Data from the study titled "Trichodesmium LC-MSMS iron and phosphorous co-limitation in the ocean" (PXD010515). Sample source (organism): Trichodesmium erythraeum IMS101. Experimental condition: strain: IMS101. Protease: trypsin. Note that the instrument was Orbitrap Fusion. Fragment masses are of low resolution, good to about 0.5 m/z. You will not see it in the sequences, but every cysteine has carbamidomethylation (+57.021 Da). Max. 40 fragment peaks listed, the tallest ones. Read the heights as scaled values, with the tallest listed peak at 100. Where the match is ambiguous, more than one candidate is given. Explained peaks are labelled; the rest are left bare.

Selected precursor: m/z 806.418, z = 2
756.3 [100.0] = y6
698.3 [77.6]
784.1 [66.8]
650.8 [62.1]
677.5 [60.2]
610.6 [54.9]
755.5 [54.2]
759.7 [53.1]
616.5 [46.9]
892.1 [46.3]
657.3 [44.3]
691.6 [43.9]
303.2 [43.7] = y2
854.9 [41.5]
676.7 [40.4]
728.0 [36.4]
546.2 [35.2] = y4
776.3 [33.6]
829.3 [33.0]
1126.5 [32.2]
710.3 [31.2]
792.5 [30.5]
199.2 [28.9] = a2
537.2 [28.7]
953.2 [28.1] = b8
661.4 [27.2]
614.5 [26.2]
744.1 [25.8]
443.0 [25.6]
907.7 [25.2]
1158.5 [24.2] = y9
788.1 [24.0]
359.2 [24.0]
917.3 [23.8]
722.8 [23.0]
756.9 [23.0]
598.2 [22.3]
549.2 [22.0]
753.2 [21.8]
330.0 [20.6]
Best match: LINLNQCPIQDQR - high
Modified residues: only the fixed ones
Theoretical neutral mass: 1610.8199 Da
Explained intensity: 17%
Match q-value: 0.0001
From protein: 23S rRNA (Uracil-5-)-methyltransferase RumA (Tery_4802, Q10VH2)